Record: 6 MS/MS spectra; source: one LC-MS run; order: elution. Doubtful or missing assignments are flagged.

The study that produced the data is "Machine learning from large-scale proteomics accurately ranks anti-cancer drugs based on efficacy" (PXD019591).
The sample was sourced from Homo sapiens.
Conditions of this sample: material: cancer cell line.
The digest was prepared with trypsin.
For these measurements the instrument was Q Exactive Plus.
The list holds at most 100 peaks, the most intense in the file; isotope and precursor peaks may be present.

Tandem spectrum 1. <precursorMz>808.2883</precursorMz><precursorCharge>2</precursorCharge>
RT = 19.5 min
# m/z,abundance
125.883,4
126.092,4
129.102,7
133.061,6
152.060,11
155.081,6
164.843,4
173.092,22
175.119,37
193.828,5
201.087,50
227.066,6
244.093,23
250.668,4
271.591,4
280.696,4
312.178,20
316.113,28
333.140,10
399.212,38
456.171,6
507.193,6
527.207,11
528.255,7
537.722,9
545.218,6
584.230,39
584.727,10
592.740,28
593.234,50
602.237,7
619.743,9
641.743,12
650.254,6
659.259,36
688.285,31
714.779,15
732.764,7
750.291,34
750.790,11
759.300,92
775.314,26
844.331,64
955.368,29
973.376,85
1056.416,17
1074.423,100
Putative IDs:
- AEDQTES[Phospho]SC[Carbamidomethyl]ESHR (confidence 0.95)
PTMs: phosphorylation on S7 and carbamidomethylation on C9 | Formula: C57H91N20O31PS | Precursor error: +0.2 ppm | Explained intensity: 66%
Fragment annotation: a2 at 173.092, y1 at 175.119, b2 at 201.087, int(DQ) at 244.093, y2 at 312.178, b3 at 316.113, y3 at 399.212, b5-H2O at 527.207, y4 at 528.255, y9-H3PO4++ at 537.722, b5 at 545.218, y11-H3PO4++ at 659.259, y5 at 688.285, precursor-H3PO4++ at 759.300, y6 at 775.314, y7-H3PO4 at 844.331, y8-H3PO4 at 973.376, y9-H3PO4 at 1074.423

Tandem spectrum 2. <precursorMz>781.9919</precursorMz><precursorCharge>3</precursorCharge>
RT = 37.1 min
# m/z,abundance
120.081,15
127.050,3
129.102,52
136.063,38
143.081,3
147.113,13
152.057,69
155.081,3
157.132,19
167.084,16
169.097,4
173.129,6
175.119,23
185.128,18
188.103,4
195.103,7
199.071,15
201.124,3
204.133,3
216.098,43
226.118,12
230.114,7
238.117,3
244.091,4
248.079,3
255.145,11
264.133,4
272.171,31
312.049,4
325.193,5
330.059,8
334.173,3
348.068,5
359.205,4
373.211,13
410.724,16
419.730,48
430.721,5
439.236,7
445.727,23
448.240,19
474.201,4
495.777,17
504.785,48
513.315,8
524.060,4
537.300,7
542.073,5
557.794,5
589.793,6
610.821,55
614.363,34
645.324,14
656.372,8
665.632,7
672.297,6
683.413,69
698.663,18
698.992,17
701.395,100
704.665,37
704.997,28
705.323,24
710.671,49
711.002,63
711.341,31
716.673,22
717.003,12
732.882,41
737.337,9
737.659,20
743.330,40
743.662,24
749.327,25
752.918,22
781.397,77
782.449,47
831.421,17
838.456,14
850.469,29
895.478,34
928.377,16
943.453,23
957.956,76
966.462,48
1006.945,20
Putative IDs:
- TNSS[Phospho]DSERS[Phospho]PDLGHSTQIPR (confidence 0.45)
- TNS[Phospho]SDSERS[Phospho]PDLGHSTQIPR (confidence 0.40)
- TNS[Phospho]SDS[Phospho]ERSPDLGHSTQIPR (confidence 0.05)
- TNSS[Phospho]DS[Phospho]ERSPDLGHSTQIPR (confidence 0.05)
These differ only in where the modification sits.
Fragment annotation for the first candidate: y1 at 175.119, a2 at 188.103, b2-NH3 at 199.071, b2 at 216.098, y2-NH3 at 255.145, y2 at 272.171, y7-H2O++ at 410.724, y7++ at 419.730, y8-H2O++ at 439.236, y8++ at 448.240, y9-H2O++ at 495.777, y9++ at 504.785, y4 at 513.315, y11++ at 610.821, y5 at 614.363, y12-H3PO4++ at 645.324, y6 at 701.395, precursor-H3PO4+++ at 749.327, y15-H3PO4++ at 831.421, y7 at 838.456, y8 at 895.478

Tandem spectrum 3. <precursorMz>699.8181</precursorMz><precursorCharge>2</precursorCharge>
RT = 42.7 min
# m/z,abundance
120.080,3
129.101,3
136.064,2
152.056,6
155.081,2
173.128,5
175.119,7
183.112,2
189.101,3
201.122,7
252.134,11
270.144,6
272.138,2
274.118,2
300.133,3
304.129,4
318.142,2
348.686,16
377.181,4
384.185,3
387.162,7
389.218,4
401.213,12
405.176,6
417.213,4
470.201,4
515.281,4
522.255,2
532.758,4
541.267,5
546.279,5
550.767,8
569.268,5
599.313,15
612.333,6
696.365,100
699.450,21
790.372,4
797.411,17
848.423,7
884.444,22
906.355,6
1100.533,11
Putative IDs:
- VTS[Phospho]FSTPPTPER (confidence 0.99)
PTMs: phosphorylation on S3 | Formula: C58H92N15O23P | Precursor error: -0.8 ppm | Explained intensity: 65%
Fragment annotation: F immonium at 120.080, a2 at 173.128, y1 at 175.119, b2-H2O at 183.112, b2 at 201.122, b3-H3PO4 at 270.144, y6++ at 348.686, y3-NH3 at 384.185, y3 at 401.213, b4-H3PO4 at 417.213, int(PPTPE) at 522.255, y10-H3PO4++ at 550.767, y5 at 599.313, y6 at 696.365, y7 at 797.411, y8 at 884.444, y10-H3PO4 at 1100.533

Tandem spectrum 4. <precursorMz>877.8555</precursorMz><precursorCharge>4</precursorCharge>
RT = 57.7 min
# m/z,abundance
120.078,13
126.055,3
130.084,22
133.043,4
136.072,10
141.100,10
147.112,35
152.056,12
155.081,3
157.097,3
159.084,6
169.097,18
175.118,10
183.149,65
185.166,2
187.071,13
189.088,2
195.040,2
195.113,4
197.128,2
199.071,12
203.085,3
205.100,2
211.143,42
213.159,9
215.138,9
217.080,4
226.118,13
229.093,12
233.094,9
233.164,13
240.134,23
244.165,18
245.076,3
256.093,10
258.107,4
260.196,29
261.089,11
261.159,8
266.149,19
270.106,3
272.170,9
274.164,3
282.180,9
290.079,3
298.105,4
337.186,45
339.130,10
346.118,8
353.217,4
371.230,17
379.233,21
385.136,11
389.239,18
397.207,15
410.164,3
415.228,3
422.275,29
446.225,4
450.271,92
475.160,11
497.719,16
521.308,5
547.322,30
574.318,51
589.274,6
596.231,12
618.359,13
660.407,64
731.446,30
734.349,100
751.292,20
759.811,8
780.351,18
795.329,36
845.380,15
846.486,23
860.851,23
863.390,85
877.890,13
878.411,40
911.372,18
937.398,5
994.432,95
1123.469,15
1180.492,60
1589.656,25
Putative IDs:
- LPPAAPIADS[Phospho]ENNNS[Phospho]TMASASEGEMEC[Carbamidomethyl]GQELK (confidence 0.20)
- LPPAAPIADS[Phospho]ENNNSTMAS[Phospho]ASEGEMEC[Carbamidomethyl]GQELK (confidence 0.10)
- LPPAAPIADSENNNS[Phospho]TMAS[Phospho]ASEGEMEC[Carbamidomethyl]GQELK (confidence 0.10)
- LPPAAPIADS[Phospho]ENNNST[Phospho]MASASEGEMEC[Carbamidomethyl]GQELK (confidence 0.10)
- anything else (confidence 0.50)
These differ only in where the modification sits.
Fragment annotation for the first candidate: y1-NH3 at 130.084, C(cam) immonium at 133.043, int(PA-CO) at 141.100, y1 at 147.112, int(PA) at 169.097, a2 at 183.149, int(AD) at 187.071, int(SE-CO) at 189.088, int(PP) at 195.113, int(SE-H2O) at 199.071, int(MA) at 203.085, int(TM-CO) at 205.100, b2 at 211.143, int(SE) at 217.080, int(NN) at 229.093, int(TM) at 233.094, int(PAA) at 240.134, int(QE) at 258.107, y2 at 260.196, int(EM) at 261.089, int(PPA) at 266.149, int(API) at 282.180, int(EC[Carbamidomethyl]) at 290.079, int(PPAA) at 337.186, int(C[Carbamidomethyl]GQ) at 346.118, int(AAPI) at 353.217, y3-H2O at 371.230, b4 at 379.233, y3 at 389.239, int(PIAD) at 397.207, a5 at 422.275, b5 at 450.271, int(EC[Carbamidomethyl]GQ) at 475.160, y8++ at 497.719, int(PAAPIA) at 521.308, b6 at 547.322, y5 at 574.318, b7 at 660.407, b8 at 731.446, y6 at 734.349, y7-H2O at 845.380, y7 at 863.390, y8 at 994.432, y9 at 1123.469, y10 at 1180.492

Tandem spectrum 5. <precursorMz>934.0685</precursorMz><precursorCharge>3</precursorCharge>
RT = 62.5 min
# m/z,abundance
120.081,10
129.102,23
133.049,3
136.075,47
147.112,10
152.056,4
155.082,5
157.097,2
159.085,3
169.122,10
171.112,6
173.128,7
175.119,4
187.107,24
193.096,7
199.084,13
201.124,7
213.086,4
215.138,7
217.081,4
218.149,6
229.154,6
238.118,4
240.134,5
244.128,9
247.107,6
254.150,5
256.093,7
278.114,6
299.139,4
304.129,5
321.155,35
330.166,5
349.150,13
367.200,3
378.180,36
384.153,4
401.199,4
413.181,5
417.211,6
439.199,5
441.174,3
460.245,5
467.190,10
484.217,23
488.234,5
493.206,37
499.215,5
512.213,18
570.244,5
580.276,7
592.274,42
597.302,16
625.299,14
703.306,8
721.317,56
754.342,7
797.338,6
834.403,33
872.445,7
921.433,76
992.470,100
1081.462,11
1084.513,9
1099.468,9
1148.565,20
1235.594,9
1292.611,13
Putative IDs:
- AGGYYLEEDTLS[Phospho]EGSGVASLEVDC[Carbamidomethyl]AK (confidence 0.90)
- AGGYYLEEDT[Phospho]LSEGSGVASLEVDC[Carbamidomethyl]AK (confidence 0.10)
These differ only in where the modification sits.
PTMs: phosphorylation on S12 and carbamidomethylation on C24 | Formula: C115H179N28O49PS | Precursor error: +0.1 ppm | Explained intensity: 76%
Fragment annotation for the first candidate: y1-H2O at 129.102, Y immonium at 136.075, y1 at 147.112, int(GV) at 157.097, int(VA) at 171.112, y2-NH3 at 201.124, int(TL) at 215.138, int(DT) at 217.081, y2 at 218.149, int(SGV) at 244.128, y4++ at 247.107, int(GGY) at 278.114, a4 at 321.155, int(DTL) at 330.166, b4 at 349.150, y3 at 378.180, int(GYY) at 384.153, int(ASLE) at 401.199, int(GGYY) at 441.174, a5 at 484.217, y4 at 493.206, b5 at 512.213, y5 at 592.274, a6 at 597.302, b6 at 625.299, y6-H2O at 703.306, y6 at 721.317, b7 at 754.342, y7 at 834.403, y8 at 921.433, y9 at 992.470, y11 at 1148.565, y12 at 1235.594, y13 at 1292.611

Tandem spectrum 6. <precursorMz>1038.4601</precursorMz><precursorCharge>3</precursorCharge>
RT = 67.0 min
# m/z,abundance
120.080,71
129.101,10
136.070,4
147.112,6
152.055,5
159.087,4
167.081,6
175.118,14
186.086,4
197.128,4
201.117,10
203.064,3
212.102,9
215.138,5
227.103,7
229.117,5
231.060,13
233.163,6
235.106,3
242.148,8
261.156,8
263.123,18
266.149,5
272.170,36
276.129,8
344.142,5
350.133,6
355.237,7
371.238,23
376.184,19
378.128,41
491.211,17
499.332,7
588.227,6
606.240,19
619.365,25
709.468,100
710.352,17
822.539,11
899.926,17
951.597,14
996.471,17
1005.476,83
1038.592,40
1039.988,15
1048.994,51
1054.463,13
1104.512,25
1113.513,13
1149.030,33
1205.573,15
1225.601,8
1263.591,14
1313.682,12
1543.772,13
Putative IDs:
- DDFLDLAESPNAS[Phospho]DTEC[Carbamidomethyl]SDEIPLKVPR (confidence 0.90)
- DDFLDLAESPNASDT[Phospho]EC[Carbamidomethyl]SDEIPLKVPR (confidence 0.05)
These differ only in where the modification sits.
PTMs: phosphorylation on S13 and carbamidomethylation on C17 | Formula: C128H202N33O53PS | Precursor error: +0.0 ppm | Explained intensity: 71%
Fragment annotation for the first candidate: F immonium at 120.080, y1 at 175.118, int(NA) at 186.086, int(VP) at 197.128, a2 at 203.064, int(PN) at 212.102, int(LD) at 229.117, b2 at 231.060, int(FL-CO) at 233.163, int(FL) at 261.156, y2 at 272.170, a3 at 350.133, y6++ at 355.237, y3 at 371.238, int(DFL) at 376.184, b3 at 378.128, b4 at 491.211, y4 at 499.332, b5-H2O at 588.227, b5 at 606.240, y6 at 709.468, y16-H3PO4++ at 899.926, y8 at 951.597, y18-H3PO4++ at 1005.476, y19-H3PO4++ at 1048.994, y18++ at 1054.463, y20-H3PO4++ at 1113.513, y21-H3PO4++ at 1149.030, y22-H3PO4++ at 1205.573, y11 at 1313.682, y13 at 1543.772